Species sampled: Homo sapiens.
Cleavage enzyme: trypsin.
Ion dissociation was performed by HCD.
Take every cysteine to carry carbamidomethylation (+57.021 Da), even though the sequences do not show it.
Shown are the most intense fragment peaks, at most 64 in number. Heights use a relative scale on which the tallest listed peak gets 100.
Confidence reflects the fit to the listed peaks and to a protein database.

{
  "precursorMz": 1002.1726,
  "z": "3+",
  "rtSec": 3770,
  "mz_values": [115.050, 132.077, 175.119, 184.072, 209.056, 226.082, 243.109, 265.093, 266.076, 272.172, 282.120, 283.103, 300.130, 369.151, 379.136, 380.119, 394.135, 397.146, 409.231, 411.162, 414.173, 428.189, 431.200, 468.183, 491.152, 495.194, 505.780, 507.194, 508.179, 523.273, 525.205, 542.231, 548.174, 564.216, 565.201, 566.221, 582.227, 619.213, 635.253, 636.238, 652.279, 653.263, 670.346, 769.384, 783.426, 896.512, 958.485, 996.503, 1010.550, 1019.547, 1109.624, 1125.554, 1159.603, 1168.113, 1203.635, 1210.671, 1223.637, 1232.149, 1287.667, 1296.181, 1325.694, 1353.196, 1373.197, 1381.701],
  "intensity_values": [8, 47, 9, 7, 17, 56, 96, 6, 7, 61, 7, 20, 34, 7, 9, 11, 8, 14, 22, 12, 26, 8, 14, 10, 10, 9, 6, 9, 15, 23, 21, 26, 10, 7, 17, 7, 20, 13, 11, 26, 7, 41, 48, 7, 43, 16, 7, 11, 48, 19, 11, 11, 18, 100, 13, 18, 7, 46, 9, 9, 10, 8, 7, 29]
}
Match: NQGNQGAPAESREVLQDTVNLLFNHPR, probability 0.99
Modifications: none
Molecular formula: C127H202N42O43
Mass error: +1.6 ppm
Explained intensity: 75%
From protein: Protocadherin-12 (PCDH12, Q9NPG4)
Protein positions: 828-854
Organism: Homo sapiens
Residues the ladder does not order: N1-Q2, P8-E10, S11-Q16
Fragment annotation: y1 (175.119) | y2 (272.172) | y3 (409.231) | y4 (523.273) | y5 (670.346) | y6 (783.426) | y7 (896.512) | y8 (1010.550) | y8^2 (505.780) | y9 (1109.624) | y10 (1210.671) | y11 (1325.694) | y17^2 (1019.547) | y20^2 (1168.113) | y21^2 (1203.635) | y22^2 (1232.149) | y23^2 (1296.181) | y24^2 (1353.196) | y25^2 (1381.701) | b2 (243.109) | b3 (300.130) | b4 (414.173) | b5 (542.231) | y20-NH3^2 (1159.603) | y22-NH3^2 (1223.637) | y23-NH3^2 (1287.667) | y25-NH3^2 (1373.197) | b2-NH3 (226.082) | b3-H2O (282.120) | b3-NH3 (283.103) | b4-NH3 (397.146) | b5-NH3 (525.205) | b6-NH3 (582.227) | b7-H2O (652.279) | b7-NH3 (653.263) | precursor-NH3^3 (996.503) | int QGNQ (428.189)